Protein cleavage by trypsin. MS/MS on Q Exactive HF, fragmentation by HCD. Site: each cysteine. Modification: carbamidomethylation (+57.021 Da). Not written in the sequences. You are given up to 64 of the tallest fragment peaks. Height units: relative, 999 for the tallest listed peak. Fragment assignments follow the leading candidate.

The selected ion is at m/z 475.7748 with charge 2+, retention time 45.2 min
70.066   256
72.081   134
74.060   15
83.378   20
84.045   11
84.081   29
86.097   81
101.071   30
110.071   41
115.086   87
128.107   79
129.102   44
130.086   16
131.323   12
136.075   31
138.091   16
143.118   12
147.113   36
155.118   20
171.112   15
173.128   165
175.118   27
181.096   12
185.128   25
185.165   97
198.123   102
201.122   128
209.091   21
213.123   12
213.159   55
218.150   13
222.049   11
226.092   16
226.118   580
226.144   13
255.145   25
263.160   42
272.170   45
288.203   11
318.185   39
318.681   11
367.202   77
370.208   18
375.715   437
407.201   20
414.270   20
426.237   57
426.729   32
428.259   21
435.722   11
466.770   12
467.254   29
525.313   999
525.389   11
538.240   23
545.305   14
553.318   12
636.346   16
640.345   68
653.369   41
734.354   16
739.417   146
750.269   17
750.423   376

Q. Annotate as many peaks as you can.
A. Imm-P (70.066); Imm-V (72.081); Imm-T (74.060); Imm-Q-NH3 (84.045); Imm-Q (101.071); a2 (173.128); y1 (175.118); internal-PQ-CO (198.123); b2 (201.122); internal-PQ (226.118); y2-NH3 (255.145); y5^2 (263.160); y2 (272.170); y7-NH3^2 (367.202); y7^2 (375.715); b4 (426.237); y4 (428.259); prec-H2O^2 (466.770); prec-NH3^2 (467.254); y5 (525.313); y6-NH3 (636.346); y6 (653.369); y7 (750.423)

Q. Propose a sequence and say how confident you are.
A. VTPQPGVPR, 98%

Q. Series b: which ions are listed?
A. b2 and b4.

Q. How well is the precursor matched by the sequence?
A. Since the calculated m/z is 475.7745, the error works out to +0.6 ppm.

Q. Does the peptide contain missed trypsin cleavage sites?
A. Count: 0.

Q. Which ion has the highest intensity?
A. That peak, m/z 525.313, is y5: the last 5 residues (PGVPR), charge 1+.